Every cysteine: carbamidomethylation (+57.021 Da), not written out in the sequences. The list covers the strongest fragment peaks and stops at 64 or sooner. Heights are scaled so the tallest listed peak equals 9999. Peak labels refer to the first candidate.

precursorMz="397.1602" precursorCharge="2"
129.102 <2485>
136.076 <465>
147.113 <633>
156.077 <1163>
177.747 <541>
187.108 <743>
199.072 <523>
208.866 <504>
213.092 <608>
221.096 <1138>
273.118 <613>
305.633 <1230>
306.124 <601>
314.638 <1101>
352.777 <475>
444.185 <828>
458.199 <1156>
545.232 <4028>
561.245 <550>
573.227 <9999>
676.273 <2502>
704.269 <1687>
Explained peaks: y2 = 221.096; b4 = 444.185; b5 = 573.227; b6 = 704.269; a5 = 545.232; a6 = 676.273; int DRGE = 458.199
Shortlist:
#1 DDRGEMA | 95%
Modified residues: none | Elemental formula: C29H48N10O14S | Monoisotopic mass: 792.3072 Da | Intensity explained: 64% | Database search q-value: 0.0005

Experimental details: Proteolytic enzyme: Asp-N. Fragment spectra were generated by HCD and measured on Orbitrap Exploris 480.